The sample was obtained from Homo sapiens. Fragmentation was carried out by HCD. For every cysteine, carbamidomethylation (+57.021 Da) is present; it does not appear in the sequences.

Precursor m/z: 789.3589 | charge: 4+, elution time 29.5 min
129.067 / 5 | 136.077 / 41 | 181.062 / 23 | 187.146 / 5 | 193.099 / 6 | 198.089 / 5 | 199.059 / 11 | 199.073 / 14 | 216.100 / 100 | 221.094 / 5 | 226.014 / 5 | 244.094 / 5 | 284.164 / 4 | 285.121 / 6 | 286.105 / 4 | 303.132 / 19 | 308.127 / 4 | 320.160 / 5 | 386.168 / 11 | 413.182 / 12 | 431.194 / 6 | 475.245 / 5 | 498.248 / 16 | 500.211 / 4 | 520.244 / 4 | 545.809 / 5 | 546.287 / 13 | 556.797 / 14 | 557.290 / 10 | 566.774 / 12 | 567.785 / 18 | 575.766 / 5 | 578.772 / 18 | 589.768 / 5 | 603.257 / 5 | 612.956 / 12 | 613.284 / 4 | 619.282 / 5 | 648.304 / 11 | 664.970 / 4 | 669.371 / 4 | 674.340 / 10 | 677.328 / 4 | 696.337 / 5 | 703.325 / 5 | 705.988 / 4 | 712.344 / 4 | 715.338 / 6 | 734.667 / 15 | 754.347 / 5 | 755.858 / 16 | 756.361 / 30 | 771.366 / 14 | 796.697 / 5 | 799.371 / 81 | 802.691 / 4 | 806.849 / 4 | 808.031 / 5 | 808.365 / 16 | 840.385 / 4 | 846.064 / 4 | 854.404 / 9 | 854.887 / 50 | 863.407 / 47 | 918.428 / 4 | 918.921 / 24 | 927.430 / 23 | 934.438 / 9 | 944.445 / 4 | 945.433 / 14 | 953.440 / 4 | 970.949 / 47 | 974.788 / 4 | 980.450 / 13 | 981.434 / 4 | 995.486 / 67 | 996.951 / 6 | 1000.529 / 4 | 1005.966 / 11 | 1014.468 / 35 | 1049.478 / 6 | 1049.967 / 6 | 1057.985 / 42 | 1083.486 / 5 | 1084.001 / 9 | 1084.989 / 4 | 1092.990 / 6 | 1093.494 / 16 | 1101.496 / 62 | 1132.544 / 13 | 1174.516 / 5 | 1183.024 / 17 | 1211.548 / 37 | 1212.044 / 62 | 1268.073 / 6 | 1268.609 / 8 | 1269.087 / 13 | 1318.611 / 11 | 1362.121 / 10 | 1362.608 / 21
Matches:
  SQSQSTLGYSSSSQQSSQYHPSHQAHRY selected as M+1	highly likely
Modifications: none | Chemical formula: C131H193N43O49 | Intensity explained: 77% | Bond coverage: 22 of 27 | From protein: Cyclin-dependent kinase 19 (CDK19, Q9BWU1) | Location: 475-502 | Precursor neutral mass: 3153.406 Da (M+1 peak) | Order taken from the database: S1-Q2, P21-H23, H26-Y28
Matched peaks: Y immonium = 136.08; int. GY-CO = 193.10; b2-H2O = 198.09; b2-NH3 = 199.07; b2 = 216.10; int. GY = 221.09; b3-H2O = 285.12; b3-NH3 = 286.11; b3 = 303.13; int. GYS = 308.13; b4-H2O = 413.18; b4 = 431.19; y3 = 475.25; y8^2 = 498.25; b5-H2O = 500.21; y4 = 546.29; y9^2 = 566.77; b6 = 619.28; y10^2 = 648.30; y5 = 674.34; y11-H2O^2 = 703.33; y11^2 = 712.34; b7-NH3 = 715.34; y19^3 = 734.67; y12^2 = 755.86; y12^2+i = 756.36; b8-H2O = 771.37; y13^2 = 799.37; y21^3 = 808.03; y21^3+i = 808.37; y14-H2O^2 = 854.40; y14-NH3^2 = 854.89; y14^2 = 863.41; y15-H2O^2 = 918.43; y15-NH3^2 = 918.92; y15^2 = 927.43; b9-H2O = 934.44; y16^2 = 970.95; y8 = 995.49; y17-NH3^2 = 1005.97; y17^2 = 1014.47; y18-NH3^2 = 1049.48; y18^2 = 1057.99; y19-NH3^2 = 1092.99; y19-NH3^2+i = 1093.49; y19^2 = 1101.50; y9 = 1132.54; y20-NH3^2 = 1174.52; y20^2 = 1183.02; y21^2 = 1211.55; y21^2+i = 1212.04; y22^2 = 1268.07; y23^2 = 1318.61; y24^2 = 1362.12